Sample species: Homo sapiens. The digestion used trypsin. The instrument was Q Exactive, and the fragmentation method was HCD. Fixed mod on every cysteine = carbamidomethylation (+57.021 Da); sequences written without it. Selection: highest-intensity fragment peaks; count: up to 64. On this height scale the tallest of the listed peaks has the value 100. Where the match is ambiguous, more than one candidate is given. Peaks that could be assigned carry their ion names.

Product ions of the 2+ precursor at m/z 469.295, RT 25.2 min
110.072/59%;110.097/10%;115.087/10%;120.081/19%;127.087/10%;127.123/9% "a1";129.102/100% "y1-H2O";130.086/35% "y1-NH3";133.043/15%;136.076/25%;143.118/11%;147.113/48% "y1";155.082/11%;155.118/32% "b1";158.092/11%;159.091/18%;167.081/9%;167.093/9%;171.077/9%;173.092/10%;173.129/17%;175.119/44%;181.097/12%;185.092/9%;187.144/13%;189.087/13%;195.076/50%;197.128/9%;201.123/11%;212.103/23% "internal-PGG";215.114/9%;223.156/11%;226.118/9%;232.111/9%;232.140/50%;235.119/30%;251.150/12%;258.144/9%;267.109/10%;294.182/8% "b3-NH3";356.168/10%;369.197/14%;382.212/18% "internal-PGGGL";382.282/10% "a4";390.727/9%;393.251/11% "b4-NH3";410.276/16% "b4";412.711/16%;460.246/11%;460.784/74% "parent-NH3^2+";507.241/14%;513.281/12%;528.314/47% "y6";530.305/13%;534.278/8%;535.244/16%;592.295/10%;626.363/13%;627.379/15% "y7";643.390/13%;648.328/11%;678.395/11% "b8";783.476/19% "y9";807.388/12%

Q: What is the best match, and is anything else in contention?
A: (+26.02)-KGVVPGGGLK (90%)

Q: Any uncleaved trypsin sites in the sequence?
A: 1, on the C-terminal side of K1.